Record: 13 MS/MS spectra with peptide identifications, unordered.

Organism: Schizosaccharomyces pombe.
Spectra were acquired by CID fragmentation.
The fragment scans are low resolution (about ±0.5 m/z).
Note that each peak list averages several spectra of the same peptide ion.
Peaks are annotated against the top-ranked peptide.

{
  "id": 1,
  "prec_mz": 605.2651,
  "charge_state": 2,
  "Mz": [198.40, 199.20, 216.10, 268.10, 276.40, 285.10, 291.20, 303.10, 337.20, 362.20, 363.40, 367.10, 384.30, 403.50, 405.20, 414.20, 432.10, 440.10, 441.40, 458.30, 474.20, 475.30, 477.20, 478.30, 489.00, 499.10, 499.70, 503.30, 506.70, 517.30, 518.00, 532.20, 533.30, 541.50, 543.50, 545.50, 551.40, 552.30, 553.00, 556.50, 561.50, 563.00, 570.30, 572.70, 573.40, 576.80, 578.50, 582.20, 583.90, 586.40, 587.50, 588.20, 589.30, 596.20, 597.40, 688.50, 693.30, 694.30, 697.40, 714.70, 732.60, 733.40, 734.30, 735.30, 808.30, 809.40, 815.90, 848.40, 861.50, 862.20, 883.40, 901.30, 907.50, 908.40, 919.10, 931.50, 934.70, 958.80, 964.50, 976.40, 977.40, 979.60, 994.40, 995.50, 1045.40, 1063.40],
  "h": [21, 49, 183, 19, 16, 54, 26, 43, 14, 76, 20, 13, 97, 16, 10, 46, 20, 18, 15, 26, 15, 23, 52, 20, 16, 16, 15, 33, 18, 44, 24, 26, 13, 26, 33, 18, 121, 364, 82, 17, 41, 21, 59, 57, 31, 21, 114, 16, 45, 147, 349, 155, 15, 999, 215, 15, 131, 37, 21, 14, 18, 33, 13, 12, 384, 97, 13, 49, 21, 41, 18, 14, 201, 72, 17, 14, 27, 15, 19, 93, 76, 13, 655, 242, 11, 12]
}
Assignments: y3 (291.20); y4 (362.20); y5 (477.20); y7 (693.30); y8 (808.30); y9 (907.50); y10 (994.40); b2 (216.10); b3 (303.10); b5 (517.30); b7 (733.40); b8 (848.40); b10 (976.40); y6-H2O (588.20); y11-H2O(2+) (553.00); b2-NH3 (199.20); b3-H2O (285.10); b4-H2O (384.30); precursor-H2O(2+) (596.20); y4 M+1 (363.40); y5 M+1 (478.30); y7 M+1 (694.30); b7 M+1 (734.30); y8 M+1 (809.40); y9 M+1 (908.40); y10 M+1 (995.50)
Proposed sequence: SQSVDSEDAGSK
Probability: 99%

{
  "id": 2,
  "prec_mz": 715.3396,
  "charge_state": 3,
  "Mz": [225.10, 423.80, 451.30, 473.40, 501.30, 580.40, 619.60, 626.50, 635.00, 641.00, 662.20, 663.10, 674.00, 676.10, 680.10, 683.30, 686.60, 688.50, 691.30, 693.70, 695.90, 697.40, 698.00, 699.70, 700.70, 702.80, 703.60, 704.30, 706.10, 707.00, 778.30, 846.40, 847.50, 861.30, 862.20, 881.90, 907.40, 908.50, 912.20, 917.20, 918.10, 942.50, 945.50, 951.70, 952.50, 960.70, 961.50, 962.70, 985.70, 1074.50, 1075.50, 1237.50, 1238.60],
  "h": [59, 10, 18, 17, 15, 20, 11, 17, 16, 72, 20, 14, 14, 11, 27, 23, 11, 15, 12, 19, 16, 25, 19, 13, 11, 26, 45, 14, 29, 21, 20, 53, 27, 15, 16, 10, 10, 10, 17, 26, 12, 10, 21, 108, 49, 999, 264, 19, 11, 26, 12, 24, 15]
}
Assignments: y4 (580.40); y6 (846.40); y7 (945.50); y8 (1074.50); y9 (1237.50); y15(2+) (960.70); b2 (225.10); b8 (907.40); y15-H2O(2+) (951.70); y8 M+1 (1075.50); y9 M+1 (1238.60)
Proposed sequence: SHPTNQEIYEVHEEYIR
Probability: 99%

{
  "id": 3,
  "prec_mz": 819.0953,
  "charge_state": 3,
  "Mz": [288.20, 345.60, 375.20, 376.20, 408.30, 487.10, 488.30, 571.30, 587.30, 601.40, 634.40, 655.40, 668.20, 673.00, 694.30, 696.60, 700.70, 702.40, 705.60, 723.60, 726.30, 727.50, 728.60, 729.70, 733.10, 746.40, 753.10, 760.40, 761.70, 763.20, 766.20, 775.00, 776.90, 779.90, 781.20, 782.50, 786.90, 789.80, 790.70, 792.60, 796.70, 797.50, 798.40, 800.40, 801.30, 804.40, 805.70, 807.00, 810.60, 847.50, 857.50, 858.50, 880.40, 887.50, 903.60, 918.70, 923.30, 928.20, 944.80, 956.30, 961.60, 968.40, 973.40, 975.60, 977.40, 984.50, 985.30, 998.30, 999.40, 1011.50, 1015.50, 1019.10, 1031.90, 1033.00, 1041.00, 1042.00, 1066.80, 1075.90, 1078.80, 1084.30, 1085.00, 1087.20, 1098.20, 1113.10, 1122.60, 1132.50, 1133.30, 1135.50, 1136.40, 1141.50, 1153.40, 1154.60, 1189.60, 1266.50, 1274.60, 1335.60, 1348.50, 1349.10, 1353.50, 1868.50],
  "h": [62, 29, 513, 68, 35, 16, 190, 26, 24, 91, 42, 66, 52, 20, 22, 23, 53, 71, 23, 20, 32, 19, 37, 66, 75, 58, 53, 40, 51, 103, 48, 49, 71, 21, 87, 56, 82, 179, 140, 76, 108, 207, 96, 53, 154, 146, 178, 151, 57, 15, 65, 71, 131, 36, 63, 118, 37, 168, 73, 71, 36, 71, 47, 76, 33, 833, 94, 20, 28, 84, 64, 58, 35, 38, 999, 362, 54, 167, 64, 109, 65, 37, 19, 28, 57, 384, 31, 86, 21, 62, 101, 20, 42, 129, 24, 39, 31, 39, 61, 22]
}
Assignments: y2 (288.20); y3 (375.20); y4 (488.30); y5 (601.40); y7 (857.50); y9 (1015.50); y11 (1189.60); b7 (880.40); b10 (1153.40); b11 (1266.50); b12 (1353.50); b17(2+) (928.20); b18(2+) (984.50); b19(2+) (1041.00); b20(2+) (1084.30); b10-H2O (1135.50); b12-H2O (1335.60); b21-H2O(2+) (1132.50); b20-H2O(2+) or b20-NH3(2+) (1075.90); y3 M+1 (376.20); b10-H2O M+1 (1136.40); b10 M+1 (1154.60)
Proposed sequence: IVDEEFFSSVLSSSAQQLISLR
Probability: 99%

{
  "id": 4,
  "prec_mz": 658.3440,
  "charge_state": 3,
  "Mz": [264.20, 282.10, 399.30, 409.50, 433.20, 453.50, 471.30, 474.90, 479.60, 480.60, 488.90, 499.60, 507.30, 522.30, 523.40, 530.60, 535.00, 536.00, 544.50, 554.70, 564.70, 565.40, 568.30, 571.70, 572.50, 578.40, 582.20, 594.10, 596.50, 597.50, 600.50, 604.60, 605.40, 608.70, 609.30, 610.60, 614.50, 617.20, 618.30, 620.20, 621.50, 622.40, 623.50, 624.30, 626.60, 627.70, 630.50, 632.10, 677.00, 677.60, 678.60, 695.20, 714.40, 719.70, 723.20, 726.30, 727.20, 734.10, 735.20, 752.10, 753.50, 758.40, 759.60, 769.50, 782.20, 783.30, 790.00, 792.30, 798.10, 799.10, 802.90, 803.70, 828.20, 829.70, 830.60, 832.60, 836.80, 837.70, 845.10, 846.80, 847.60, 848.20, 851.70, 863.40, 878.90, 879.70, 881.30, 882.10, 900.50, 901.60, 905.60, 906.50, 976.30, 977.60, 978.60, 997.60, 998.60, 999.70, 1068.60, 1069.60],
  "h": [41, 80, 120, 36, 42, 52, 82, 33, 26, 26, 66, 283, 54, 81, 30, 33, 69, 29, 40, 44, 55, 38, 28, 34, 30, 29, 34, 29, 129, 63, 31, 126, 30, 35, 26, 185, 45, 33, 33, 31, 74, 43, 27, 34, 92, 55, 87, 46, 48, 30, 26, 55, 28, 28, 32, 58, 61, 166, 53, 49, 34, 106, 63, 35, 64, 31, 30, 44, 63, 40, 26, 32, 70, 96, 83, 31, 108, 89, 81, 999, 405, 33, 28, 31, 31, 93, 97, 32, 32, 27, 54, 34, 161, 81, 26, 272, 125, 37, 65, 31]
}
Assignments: y4 (522.30); y6 (758.40); y8 (900.50); y9 (997.60); y10 (1068.60); y14(2+) (734.10); y17(2+) (846.80); b3 (282.10); b6 (507.30); b9 (792.30); y4 M+1 (523.40); y6 M+1 (759.60); y9 M+1 (998.60); y10 M+1 (1069.60)
Proposed sequence: SGHPGAPMGLAPAAHVLFSR
Probability: 99%

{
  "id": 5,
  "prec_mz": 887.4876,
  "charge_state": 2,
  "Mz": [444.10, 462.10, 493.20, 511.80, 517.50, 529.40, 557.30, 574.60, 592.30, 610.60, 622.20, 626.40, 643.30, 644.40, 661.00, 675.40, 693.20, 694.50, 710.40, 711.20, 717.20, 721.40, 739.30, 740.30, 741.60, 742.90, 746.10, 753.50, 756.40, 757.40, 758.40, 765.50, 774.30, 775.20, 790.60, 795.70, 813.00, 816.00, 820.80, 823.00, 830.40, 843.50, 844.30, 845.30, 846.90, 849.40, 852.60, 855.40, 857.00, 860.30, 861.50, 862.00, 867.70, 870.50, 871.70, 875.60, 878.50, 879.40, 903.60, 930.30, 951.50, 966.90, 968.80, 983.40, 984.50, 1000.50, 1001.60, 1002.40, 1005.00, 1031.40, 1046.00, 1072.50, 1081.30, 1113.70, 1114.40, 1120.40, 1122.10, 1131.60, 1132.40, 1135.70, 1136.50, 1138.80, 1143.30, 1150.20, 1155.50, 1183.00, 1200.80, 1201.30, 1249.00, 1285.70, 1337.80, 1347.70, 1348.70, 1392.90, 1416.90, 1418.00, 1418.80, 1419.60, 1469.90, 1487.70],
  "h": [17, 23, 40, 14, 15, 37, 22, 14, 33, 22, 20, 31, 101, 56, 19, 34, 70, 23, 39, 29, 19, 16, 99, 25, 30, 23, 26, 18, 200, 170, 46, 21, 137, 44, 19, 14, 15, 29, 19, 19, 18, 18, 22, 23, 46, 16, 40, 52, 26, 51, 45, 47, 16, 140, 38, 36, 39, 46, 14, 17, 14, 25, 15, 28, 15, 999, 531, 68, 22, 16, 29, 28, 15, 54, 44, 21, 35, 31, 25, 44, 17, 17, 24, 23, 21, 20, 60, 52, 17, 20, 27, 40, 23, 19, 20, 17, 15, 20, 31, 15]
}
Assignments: y4 (529.40); y5 (643.30); y6 (756.40); y8 (1000.50); y9 (1113.70); y11 (1347.70); b8 (774.30); b11 (1131.60); y6-NH3 (739.30); b11-NH3 (1114.40); y5 M+1 (644.40); y6-NH3 M+1 (740.30); b8 M+1 (775.20); y8 M+1 (1001.60); b11 M+1 (1132.40); y11 M+1 (1348.70)
Proposed sequence: INGAAM(+15.99)SIPFINQILR
Probability: 99%

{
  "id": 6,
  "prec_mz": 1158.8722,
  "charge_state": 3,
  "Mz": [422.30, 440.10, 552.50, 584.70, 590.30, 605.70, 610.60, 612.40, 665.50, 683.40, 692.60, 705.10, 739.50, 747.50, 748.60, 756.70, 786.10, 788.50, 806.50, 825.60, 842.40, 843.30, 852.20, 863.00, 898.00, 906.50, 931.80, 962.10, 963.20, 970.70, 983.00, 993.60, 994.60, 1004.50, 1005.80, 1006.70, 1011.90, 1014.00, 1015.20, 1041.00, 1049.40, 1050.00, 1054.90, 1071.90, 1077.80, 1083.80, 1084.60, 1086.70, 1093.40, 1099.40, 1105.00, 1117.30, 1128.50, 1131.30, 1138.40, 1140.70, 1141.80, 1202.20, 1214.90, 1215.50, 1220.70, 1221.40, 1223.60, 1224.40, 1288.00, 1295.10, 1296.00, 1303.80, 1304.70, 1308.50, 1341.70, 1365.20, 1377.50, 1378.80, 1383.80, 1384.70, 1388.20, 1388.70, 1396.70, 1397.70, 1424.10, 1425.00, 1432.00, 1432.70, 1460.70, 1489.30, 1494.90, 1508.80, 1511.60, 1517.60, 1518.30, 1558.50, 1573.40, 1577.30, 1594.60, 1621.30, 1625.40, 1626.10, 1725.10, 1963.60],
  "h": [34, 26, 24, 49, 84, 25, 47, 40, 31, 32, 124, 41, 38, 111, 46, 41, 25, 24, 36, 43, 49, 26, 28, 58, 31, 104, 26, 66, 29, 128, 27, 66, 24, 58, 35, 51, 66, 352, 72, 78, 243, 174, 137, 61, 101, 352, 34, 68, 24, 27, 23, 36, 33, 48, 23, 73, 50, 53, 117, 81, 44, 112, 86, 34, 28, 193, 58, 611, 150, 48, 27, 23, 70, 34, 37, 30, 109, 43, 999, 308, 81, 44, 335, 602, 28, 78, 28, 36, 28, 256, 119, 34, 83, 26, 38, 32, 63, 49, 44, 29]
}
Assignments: y6 (590.30); y8 (842.40); y11 (1220.70); y12 (1383.80); y12(2+) (692.60); y13 (1511.60); y15(2+) (863.00); y16(2+) (906.50); y17(2+) (970.70); y18(2+) (1014.00); y19(2+) (1049.40); y20(2+) (1131.30); y22(2+) (1223.60); y23(2+) (1303.80); y24(2+) (1396.70); y25(2+) (1432.00); y28(3+) (1054.90); y29(3+) (1083.80); b6 (612.40); b7 (683.40); y27(2+) or b14-H2O (1517.60); y8 M+1 (843.30); y12 M+1 (1384.70)
Proposed sequence: LLSQGLAWC(+57.02)QGYASQSNVQYSQYHDTEAAAK
Probability: 99%

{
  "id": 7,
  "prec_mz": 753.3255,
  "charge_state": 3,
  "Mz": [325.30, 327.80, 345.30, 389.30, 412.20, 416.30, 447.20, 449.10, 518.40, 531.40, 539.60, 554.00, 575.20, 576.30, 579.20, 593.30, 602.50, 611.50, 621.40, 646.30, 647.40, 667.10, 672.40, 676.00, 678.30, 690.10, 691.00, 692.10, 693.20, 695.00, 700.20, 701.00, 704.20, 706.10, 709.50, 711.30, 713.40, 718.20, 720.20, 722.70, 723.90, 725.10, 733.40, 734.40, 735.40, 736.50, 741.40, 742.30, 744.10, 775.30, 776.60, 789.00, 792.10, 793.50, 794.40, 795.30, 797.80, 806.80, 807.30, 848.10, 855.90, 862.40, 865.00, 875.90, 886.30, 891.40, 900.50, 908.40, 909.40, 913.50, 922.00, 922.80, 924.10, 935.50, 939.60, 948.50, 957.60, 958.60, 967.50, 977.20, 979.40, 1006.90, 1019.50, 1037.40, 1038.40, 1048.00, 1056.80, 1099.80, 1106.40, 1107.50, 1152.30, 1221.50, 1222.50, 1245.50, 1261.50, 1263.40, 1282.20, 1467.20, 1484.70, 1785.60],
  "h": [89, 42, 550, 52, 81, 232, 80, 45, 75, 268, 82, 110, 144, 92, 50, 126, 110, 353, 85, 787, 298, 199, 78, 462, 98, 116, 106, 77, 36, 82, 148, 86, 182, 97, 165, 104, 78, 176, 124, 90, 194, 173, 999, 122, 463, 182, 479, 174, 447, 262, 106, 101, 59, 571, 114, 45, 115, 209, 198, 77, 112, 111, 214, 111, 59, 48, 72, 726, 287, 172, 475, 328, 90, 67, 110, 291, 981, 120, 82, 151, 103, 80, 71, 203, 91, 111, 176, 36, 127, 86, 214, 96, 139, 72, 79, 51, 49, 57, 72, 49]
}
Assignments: y3 (345.30); y4 (416.30); y5 (531.40); y7 (793.50); y8 (908.40); y9 (1037.40); y10 (1152.30); y16(2+) (924.10); y17(2+) (967.50); b3 (325.30); b4 (412.20); b5 (575.20); b7 (775.30); b8 (862.40); b10 (1106.40); b10(2+) (554.00); b11 (1221.50); b11(2+) (611.50); b12(2+) (676.00); b13(2+) (733.40); b16(2+) (922.00); b17(2+) (957.60); y8-NH3 (891.40); y9-H2O (1019.50); y11-H2O (1263.40); b11-H2O(2+) (602.50); b17-H2O(2+) (948.50); y6 or b6 (646.30); b14-H2O(2+) or y14-H2O(2+) (797.80); y14(2+) or b14(2+) (806.80); y7 M+1 (794.40); y8 M+1 (909.40); y9 M+1 (1038.40); b10 M+1 (1107.50)
Proposed sequence: KPVSYAESDEDEDFDDAPTK
Probability: 99%

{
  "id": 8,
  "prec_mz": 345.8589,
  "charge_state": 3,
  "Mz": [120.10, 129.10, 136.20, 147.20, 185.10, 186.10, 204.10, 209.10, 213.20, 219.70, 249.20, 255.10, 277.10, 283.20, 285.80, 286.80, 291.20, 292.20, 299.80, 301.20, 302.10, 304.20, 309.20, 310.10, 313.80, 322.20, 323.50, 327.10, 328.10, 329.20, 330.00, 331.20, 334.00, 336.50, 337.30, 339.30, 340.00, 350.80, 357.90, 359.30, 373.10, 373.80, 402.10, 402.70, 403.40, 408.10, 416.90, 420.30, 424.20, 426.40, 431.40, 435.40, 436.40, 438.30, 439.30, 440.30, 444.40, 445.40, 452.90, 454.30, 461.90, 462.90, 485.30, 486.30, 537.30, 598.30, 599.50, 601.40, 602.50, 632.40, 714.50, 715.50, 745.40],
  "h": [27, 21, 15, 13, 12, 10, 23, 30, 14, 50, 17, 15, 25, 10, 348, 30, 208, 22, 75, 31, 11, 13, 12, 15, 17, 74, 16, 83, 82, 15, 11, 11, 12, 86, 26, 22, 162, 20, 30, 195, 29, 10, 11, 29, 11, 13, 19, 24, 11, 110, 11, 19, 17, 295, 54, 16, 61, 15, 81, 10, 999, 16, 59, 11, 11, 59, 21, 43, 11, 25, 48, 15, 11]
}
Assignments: y2 (204.10); y3 (291.20); y4 (438.30); y4(2+) (219.70); y5 (601.40); y5(2+) (301.20); y6 (714.50); y6(2+) (357.90); y7(2+) (426.40); y8(2+) (461.90); b3 (322.20); b5 (598.30); b5(2+) (299.80); y1-H2O (129.10); y4-H2O (420.30); y8-H2O(2+) (452.90); precursor-H2O(3+) (340.00); imm(F) (120.10); y4 M+1 (439.30); y5 M+1 (602.50); y6 M+1 (715.50)
Proposed sequence: LAHLYFSGK
Probability: 99%

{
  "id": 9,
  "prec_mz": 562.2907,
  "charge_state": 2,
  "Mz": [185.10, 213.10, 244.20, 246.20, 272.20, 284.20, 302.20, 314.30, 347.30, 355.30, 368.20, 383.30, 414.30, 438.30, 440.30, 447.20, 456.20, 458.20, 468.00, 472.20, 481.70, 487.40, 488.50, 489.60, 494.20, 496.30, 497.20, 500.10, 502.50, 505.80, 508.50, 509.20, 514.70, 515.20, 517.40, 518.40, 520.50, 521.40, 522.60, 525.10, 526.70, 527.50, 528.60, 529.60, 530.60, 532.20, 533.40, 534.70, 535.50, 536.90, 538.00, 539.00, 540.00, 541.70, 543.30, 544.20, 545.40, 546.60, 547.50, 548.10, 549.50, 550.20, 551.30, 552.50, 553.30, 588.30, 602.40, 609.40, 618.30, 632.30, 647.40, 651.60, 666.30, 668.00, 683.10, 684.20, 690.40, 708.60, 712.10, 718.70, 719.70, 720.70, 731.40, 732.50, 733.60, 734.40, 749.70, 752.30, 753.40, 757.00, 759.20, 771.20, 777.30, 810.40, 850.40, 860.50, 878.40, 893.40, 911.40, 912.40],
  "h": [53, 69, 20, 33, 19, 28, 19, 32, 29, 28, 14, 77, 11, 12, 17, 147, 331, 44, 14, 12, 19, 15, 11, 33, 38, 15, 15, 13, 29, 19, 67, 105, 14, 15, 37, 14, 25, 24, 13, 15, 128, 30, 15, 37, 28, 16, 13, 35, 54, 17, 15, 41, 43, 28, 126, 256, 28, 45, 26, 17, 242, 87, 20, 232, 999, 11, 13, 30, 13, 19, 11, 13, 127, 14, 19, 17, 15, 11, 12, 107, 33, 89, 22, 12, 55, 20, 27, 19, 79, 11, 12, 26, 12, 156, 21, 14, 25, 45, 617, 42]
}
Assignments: y2 (246.20); y3 (347.30); y4 (494.20); y5 (609.40); y6 (666.30); y7 (753.40); y8 (810.40); y9 (911.40); y9(2+) (456.20); b2 (213.10); b3 (314.30); b5 (458.20); b9 (878.40); y9-H2O (893.40); y9-H2O(2+) (447.20); a2 (185.10); a9 (850.40); precursor-H2O(2+) (553.30); y9 M+1 (912.40)
Proposed sequence: LVTGSGDFTAR
Probability: 99%

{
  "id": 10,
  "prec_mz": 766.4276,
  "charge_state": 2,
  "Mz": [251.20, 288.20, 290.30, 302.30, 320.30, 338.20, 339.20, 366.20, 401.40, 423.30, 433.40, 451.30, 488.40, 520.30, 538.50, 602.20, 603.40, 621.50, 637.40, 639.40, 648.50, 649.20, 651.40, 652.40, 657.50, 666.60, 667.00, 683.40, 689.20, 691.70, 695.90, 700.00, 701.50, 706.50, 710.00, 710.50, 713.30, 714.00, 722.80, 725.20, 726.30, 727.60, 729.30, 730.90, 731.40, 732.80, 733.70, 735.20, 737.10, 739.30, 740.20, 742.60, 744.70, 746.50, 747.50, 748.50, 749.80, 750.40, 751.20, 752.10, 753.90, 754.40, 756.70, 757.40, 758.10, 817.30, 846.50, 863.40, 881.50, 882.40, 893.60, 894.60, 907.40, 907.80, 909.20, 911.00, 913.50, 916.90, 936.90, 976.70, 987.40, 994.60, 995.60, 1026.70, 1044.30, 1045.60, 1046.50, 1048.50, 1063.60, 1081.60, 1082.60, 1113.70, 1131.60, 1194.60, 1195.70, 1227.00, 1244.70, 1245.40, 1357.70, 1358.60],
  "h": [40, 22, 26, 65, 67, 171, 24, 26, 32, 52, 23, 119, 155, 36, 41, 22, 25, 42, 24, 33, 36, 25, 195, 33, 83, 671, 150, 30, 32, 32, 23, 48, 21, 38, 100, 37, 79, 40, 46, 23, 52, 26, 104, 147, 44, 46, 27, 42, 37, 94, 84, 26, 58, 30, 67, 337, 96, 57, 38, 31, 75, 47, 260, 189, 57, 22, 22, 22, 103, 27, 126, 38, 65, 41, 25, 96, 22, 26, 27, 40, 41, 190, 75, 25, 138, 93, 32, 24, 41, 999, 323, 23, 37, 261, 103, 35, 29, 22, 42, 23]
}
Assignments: y2 (288.20); y3 (401.40); y4 (488.40); y5 (651.40); y7 (893.60); y8 (994.60); y9 (1081.60); y10 (1194.60); y11(2+) (666.60); y12(2+) (710.00); b3 (338.20); b4 (451.30); b6 (639.40); b8 (881.50); b10 (1131.60); b11 (1244.70); b12 (1357.70); y6-H2O (746.50); y6-NH3 (747.50); y9-H2O (1063.60); y11-H2O(2+) (657.50); b5-H2O (520.30); b7-H2O (750.40); b8-H2O (863.40); a4 (423.30); precursor-H2O(2+) (757.40); y5 M+1 (652.40); b8 M+1 (882.40); y7 M+1 (894.60); y8 M+1 (995.60); y9 M+1 (1082.60); y10 M+1 (1195.70); b12 M+1 (1358.60)
Proposed sequence: ISHISTELYSLLR
Probability: 99%

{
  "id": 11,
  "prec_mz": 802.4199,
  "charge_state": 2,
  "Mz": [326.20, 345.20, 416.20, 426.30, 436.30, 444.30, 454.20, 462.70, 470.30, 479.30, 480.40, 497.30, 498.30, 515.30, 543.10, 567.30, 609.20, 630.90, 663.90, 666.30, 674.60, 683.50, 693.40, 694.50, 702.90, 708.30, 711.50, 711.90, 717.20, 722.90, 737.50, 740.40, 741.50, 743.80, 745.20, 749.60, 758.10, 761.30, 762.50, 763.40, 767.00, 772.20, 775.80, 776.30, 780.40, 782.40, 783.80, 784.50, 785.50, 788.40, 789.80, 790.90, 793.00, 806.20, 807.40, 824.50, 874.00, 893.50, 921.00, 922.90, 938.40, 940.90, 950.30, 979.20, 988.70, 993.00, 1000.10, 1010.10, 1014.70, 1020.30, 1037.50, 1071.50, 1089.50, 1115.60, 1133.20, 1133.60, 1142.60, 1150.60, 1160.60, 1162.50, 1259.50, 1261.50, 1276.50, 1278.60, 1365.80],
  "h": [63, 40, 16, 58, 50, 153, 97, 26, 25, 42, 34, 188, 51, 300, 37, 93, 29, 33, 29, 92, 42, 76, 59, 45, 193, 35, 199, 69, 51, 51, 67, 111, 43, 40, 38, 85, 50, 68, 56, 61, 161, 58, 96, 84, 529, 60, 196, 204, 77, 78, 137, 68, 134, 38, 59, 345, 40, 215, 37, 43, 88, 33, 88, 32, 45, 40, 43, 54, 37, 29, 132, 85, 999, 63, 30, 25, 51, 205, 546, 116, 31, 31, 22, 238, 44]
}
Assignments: y3 (326.20); y4 (454.20); y5 (567.30); y6 (666.30); y7 (780.40); y8 (893.50); y10 (1089.50); y11 (1160.60); b3 (345.20); b4 (444.30); b5 (515.30); b7 (711.50); b8 (824.50); b9 (938.40); b10 (1037.50); b11 (1150.60); b12 (1278.60); b13 (1365.80); y7-NH3 (763.40); y10-H2O (1071.50); y11-H2O (1142.60); b4-H2O (426.30); b5-H2O (497.30); b7-H2O (693.40); b8-NH3 (807.40); b11-NH3 (1133.60); a4 (416.20)
Proposed sequence: NTEVAPVINVLQSGY
Probability: 99%

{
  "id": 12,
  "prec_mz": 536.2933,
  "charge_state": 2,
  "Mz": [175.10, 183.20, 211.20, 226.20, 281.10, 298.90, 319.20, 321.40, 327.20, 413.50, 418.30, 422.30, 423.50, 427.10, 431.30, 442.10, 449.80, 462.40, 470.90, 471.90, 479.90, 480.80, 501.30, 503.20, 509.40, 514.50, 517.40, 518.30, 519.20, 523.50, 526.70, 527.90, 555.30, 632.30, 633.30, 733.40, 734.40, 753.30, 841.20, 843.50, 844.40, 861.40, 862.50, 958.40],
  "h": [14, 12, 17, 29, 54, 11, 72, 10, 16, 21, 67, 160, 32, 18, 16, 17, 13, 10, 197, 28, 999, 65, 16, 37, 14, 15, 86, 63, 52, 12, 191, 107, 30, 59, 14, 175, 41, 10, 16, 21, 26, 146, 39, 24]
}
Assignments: y1 (175.10); y3 (319.20); y4 (418.30); y5 (517.40); y6 (632.30); y7 (733.40); y8 (861.40); y9 (958.40); y9(2+) (479.90); b5 (555.30); y8-H2O (843.50); y8-NH3 (844.40); y9-H2O(2+) (470.90); b4-H2O (422.30); y6 M+1 (633.30); y7 M+1 (734.40); y8 M+1 (862.50)
Proposed sequence: IPQTDVVGSR
Probability: 99%

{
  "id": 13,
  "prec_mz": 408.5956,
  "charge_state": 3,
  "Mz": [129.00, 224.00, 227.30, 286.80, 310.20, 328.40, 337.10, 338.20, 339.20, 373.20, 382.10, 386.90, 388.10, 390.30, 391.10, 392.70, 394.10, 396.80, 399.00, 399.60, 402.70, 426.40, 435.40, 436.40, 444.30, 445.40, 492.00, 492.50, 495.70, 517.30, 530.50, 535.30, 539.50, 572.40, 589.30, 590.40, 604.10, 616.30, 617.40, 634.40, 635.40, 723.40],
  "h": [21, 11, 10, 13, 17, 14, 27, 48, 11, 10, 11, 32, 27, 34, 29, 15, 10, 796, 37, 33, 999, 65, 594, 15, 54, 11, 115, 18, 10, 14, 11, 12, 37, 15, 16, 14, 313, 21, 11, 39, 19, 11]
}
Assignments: y4 (444.30); y7(2+) (386.90); y8(2+) (435.40); y9(2+) (492.00); b3-H2O (337.10); b3-NH3 (338.20); b6-H2O (634.40); precursor-H2O(3+) (402.70); y4 M+1 (445.40); b6-H2O M+1 (635.40)
Proposed sequence: QLLPTVKPISK
Probability: 99%